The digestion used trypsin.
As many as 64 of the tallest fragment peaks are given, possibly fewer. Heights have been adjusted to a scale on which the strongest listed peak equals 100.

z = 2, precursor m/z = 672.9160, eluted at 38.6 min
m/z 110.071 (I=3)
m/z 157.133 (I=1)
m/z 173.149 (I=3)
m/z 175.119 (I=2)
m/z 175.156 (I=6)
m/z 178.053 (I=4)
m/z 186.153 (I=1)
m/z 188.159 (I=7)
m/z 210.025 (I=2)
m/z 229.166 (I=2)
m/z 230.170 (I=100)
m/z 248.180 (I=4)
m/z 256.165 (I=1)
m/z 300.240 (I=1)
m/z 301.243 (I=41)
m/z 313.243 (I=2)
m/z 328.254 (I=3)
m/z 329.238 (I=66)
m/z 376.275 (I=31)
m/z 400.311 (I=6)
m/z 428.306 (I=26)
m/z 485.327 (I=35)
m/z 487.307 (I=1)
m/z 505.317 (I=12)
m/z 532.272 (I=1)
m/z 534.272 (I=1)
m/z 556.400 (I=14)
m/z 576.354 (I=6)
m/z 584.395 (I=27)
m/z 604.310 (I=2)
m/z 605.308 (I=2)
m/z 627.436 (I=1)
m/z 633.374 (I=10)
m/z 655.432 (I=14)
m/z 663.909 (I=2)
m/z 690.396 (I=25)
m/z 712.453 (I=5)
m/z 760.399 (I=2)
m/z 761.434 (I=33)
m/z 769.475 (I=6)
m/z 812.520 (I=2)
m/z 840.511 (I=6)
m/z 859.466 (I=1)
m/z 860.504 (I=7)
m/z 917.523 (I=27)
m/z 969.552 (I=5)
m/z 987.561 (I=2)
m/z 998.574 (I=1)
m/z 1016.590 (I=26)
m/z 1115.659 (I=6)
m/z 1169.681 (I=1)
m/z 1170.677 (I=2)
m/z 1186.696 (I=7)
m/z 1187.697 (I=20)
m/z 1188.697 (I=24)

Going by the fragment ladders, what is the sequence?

Precursor record: m/z 672.9160 | charge 2+ | neutral mass 1343.817 Da.

y series from the C-terminal end, starting value H2O + H+ (19.018):
y1 376.275: +357.257 = K(+229.16)
y2 505.317: +129.042 = E
y3 576.354: +71.037 = A
y4 633.374: +57.020 = G
y5 690.396: +57.022 = G
y6 761.434: +71.038 = A
y7 860.504: +99.070 = V
y8 917.523: +57.019 = G
y9 1016.590: +99.067 = V
MH+ exceeds the last y ion by 328.23, corresponding to V with the terminal +229.16

From a start of one proton (1.007), the b ions read from the N-terminal end:
b1 329.238: +328.231 = V with the terminal +229.16
b2 428.306: +99.068 = V
b3 485.327: +57.021 = G
b4 584.395: +99.068 = V
b5 655.432: +71.037 = A
b6 712.453: +57.021 = G
b7 769.475: +57.022 = G
b8 840.511: +71.036 = A
b9 969.552: +129.041 = E
Mass difference, last b ion to MH+ minus H2O: 357.26 = K(+229.16)

With a calculated mass of 1343.818 Da, [TMT6plex]-VVGVAGGAEK[TMT6plex] is the matched peptide.

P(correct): 99%
Marked peaks: {"y1": 376.275, "y2": 505.317, "y3": 576.354, "y4": 633.374, "y5": 690.396, "y6": 761.434, "y7": 860.504, "y8": 917.523, "y9": 1016.590, "b1": 329.238, "b2": 428.306, "b3": 485.327, "b4": 584.395, "b5": 655.432, "b6": 712.453, "b7": 769.475, "b8": 840.511, "b9": 969.552, "y2-H2O": 487.307, "y9-H2O": 998.574, "a1": 301.243, "a2": 400.311, "a4": 556.400, "a5": 627.436, "a8": 812.520, "precursor-H2O 2+": 663.909, "int(VGV)": 256.165, "intact tag": 230.170}